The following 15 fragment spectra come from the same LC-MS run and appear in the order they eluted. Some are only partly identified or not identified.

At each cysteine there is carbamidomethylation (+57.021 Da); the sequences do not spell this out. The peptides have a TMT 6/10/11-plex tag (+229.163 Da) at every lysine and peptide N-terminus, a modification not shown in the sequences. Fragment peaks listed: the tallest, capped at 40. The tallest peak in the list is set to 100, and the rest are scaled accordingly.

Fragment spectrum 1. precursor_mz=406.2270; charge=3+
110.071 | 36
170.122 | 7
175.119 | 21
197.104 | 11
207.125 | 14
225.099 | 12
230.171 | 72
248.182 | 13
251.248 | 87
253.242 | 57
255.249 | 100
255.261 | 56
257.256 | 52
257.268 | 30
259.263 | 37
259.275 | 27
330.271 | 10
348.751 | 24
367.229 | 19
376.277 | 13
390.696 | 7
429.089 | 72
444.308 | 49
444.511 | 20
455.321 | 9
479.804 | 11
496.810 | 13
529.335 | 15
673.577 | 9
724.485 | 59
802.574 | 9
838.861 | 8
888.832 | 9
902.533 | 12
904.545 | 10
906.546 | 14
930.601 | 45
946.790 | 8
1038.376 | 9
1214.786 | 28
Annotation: nothing assigned
Potential peptides: no confident match
Observed mass: 1215.659 Da

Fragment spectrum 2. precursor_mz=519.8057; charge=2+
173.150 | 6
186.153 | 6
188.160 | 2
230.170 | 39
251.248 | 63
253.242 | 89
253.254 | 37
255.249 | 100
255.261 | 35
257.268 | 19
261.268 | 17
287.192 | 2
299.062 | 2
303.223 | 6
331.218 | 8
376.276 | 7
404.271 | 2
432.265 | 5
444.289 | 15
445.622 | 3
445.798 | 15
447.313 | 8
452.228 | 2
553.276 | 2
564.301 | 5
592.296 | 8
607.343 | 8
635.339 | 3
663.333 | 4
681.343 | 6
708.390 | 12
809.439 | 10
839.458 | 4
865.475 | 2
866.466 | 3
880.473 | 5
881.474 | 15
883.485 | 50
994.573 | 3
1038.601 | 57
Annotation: nothing assigned
Potential peptides: unknown
Observed mass: 1037.597 Da

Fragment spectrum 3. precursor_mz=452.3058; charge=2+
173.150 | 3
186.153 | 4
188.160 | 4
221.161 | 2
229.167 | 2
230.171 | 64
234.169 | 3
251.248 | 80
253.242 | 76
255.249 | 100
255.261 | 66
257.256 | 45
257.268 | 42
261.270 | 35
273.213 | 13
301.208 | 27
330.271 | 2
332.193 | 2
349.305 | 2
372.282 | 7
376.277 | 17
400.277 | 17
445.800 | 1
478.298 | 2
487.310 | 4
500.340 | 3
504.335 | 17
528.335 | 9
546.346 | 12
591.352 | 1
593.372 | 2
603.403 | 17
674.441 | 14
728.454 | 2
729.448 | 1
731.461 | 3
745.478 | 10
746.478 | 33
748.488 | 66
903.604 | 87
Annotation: nothing assigned
Potential peptides: unknown
Observed mass: 902.597 Da

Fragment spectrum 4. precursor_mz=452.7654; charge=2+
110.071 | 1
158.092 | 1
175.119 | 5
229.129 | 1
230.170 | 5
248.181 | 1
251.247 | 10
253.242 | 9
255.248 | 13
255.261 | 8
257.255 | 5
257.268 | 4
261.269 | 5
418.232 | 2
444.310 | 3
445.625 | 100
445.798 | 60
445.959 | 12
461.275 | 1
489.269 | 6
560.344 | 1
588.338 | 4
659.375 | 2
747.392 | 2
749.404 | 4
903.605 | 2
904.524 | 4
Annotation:
175.119	y1
418.232	b2
489.269	b3
588.338	b4
659.375	b5
158.092	y1-NH3
229.129	y2-NH3
461.275	a3
560.344	a4
904.524	p
230.170	tag ion
Potential peptides: {"GMAVAAR": "fairly high"}
Observed mass: 903.516 Da

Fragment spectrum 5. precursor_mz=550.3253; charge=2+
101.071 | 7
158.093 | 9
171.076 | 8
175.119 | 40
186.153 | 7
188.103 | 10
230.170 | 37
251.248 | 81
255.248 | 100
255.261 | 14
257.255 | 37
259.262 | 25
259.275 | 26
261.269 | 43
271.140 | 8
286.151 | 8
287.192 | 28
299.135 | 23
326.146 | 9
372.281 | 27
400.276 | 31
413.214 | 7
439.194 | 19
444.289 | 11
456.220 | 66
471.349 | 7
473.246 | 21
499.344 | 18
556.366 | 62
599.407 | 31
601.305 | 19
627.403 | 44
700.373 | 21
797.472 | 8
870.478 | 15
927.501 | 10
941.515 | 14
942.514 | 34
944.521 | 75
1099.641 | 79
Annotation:
175.119	y1
601.305	y6
700.373	y7
287.192	b1
400.276	b2
499.344	b3
556.366	b4
158.093	y1-NH3
372.281	a2
471.349	a3
1099.641	p
230.170	tag ion
Potential peptides: {"GLVGTGPNR": "medium"}
Observed mass: 1098.636 Da

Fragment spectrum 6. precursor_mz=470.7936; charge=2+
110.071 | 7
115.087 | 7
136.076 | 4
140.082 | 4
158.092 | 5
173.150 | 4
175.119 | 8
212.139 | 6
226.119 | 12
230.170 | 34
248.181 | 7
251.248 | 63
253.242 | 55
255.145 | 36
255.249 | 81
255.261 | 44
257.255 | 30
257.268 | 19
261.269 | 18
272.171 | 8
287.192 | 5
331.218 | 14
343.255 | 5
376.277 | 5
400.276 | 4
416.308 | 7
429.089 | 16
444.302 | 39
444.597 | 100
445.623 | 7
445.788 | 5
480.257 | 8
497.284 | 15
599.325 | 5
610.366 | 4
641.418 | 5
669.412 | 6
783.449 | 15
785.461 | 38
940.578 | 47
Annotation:
175.119	y1
272.171	y2
497.284	y5
610.366	y6
331.218	b1
444.302	b2
669.412	b5
158.092	y1-NH3
255.145	y2-NH3
480.257	y5-NH3
416.308	a2
641.418	a5
940.578	p
230.170	tag ion
Potential peptides: {"TLPGAPR": "low"}
Observed mass: 939.573 Da

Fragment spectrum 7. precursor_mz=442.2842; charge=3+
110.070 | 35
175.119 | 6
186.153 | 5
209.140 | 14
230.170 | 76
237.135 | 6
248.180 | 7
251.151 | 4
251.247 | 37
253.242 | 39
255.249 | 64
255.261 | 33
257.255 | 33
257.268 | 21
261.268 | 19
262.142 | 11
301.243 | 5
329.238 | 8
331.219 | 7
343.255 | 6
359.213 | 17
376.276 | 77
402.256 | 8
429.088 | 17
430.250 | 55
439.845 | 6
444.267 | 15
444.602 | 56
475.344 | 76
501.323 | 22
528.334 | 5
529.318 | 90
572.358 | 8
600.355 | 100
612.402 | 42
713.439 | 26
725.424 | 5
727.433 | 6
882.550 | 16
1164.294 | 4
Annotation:
376.276	y1
475.344	y2
612.402	y3
359.213	b1
430.250	b2
529.318	b3
600.355	b4
713.439	b5
331.219	a1
402.256	a2
501.323	a3
572.358	a4
209.140	int HV-CO
237.135	int HV
251.151	int LH
110.070	imm(H)
230.170	tag ion
Potential peptides: {"EAVALHVK": "high"}
Observed mass: 1323.831 Da

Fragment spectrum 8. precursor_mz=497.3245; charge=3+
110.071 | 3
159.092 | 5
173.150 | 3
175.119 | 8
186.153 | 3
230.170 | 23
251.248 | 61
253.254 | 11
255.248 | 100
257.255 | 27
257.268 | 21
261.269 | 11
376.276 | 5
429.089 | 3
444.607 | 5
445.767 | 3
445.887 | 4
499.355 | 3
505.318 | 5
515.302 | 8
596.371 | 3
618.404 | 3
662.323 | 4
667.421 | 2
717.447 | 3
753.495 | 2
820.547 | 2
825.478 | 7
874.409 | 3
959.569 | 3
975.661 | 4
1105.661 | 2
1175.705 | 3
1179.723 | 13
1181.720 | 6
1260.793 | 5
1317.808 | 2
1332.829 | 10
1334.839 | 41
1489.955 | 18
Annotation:
376.276	y1
505.318	y2
618.404	y3
975.661	y4
515.302	b3
1489.955	p
230.170	tag ion
Potential peptides: {"GLDKIEK": "medium"}
Observed mass: 1488.952 Da

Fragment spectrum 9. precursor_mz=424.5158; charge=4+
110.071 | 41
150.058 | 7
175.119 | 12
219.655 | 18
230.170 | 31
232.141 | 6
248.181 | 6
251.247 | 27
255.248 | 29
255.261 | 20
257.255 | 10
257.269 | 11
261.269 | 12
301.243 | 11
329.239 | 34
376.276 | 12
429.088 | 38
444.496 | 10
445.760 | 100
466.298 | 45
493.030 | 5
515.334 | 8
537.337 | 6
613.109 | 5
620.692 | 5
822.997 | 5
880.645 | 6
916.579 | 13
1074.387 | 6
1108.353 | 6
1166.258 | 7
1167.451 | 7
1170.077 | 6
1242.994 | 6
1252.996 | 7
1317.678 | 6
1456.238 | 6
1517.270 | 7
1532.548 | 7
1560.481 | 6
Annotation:
175.119	y1
232.141	y2
916.579	y6
515.334	y7++
329.239	b1
466.298	b2
537.337	b3
301.243	a1
110.071	imm(H)
230.170	tag ion
Potential peptides: {"VHAEIDKVIGR": "fairly high"}
Observed mass: 1694.034 Da

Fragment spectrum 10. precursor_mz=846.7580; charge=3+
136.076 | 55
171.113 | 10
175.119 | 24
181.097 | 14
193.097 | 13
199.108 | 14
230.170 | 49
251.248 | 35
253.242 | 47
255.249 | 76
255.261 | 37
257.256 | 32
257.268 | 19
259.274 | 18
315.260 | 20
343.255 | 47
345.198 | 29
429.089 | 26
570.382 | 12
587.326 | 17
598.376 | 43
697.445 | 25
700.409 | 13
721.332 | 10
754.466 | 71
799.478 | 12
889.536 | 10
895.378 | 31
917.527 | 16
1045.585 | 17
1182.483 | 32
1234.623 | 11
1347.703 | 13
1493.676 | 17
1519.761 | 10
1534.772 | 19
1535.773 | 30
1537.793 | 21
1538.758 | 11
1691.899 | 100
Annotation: nothing assigned
Potential peptides: unknown
Observed mass: 2537.252 Da

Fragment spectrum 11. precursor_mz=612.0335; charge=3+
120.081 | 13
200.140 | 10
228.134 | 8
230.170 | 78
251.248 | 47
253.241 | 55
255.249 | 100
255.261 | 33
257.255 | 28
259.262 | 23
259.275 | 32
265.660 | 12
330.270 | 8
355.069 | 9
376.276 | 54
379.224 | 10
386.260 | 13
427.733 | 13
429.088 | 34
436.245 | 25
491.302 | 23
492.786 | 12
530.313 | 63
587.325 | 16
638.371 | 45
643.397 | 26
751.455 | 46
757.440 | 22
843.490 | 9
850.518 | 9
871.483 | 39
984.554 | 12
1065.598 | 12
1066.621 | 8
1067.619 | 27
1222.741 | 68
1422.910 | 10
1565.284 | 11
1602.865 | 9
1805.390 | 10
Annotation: nothing assigned
Potential peptides: no confident match
Observed mass: 1833.079 Da

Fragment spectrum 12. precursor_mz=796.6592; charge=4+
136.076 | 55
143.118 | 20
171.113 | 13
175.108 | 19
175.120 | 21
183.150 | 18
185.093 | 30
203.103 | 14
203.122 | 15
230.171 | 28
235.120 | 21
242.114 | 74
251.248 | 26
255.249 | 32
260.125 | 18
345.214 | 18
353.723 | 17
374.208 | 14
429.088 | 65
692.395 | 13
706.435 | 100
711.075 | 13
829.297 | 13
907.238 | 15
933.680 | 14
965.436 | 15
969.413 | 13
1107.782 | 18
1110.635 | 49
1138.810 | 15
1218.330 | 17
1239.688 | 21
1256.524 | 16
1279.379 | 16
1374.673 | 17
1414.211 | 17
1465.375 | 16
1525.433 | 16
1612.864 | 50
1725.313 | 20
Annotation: nothing assigned
Potential peptides: not identified
Observed mass: 3182.608 Da

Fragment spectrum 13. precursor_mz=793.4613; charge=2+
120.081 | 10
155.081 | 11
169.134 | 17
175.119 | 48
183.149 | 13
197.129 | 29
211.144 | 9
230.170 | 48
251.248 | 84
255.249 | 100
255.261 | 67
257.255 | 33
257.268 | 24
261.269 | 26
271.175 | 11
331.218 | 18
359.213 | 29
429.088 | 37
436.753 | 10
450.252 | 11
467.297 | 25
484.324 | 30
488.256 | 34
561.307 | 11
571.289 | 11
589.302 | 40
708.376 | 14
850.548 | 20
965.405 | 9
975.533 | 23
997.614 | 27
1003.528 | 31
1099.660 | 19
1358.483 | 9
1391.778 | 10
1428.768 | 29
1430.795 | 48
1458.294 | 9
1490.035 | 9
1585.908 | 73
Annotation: nothing assigned
Potential peptides: unknown
Observed mass: 1584.908 Da

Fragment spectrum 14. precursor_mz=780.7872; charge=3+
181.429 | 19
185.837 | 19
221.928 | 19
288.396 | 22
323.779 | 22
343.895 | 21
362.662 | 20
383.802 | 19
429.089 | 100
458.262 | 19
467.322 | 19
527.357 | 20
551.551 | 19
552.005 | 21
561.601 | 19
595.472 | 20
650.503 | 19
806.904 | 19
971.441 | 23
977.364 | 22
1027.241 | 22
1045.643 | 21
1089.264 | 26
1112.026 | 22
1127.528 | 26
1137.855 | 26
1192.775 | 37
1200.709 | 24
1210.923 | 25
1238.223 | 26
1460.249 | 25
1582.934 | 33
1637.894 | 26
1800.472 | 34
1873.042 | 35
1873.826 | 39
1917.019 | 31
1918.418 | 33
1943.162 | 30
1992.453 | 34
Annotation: nothing assigned
Potential peptides: no peptide assigned
Observed mass: 2339.340 Da

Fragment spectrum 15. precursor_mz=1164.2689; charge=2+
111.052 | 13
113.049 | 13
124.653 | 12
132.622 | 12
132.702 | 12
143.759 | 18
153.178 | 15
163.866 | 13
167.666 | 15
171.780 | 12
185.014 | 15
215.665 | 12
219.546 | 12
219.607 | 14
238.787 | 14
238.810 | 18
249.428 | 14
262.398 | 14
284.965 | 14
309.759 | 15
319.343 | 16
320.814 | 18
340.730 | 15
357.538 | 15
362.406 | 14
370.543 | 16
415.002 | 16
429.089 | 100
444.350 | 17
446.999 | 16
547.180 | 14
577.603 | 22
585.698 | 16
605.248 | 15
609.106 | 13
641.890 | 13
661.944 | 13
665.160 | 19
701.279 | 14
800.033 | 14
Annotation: nothing assigned
Potential peptides: unassigned
Observed mass: 2326.523 Da

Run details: The analysed material came from Cyprinodon variegatus. The study asks how the synthetic estrogen ethinyl estradiol changes the liver proteome of adult male sheepshead minnow. Fish were exposed to 100 ng/L ethinyl estradiol or a DMSO solvent control for 7 days. Five pools per treatment, each of three fish, were labelled in one TMT10-plex set and split into 8 fractions. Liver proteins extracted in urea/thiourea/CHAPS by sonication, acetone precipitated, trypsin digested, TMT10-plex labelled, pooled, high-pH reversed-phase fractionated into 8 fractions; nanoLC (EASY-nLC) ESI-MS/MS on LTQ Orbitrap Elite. Cleavage enzyme: trypsin. The mass spectrometer was LTQ Orbitrap Elite.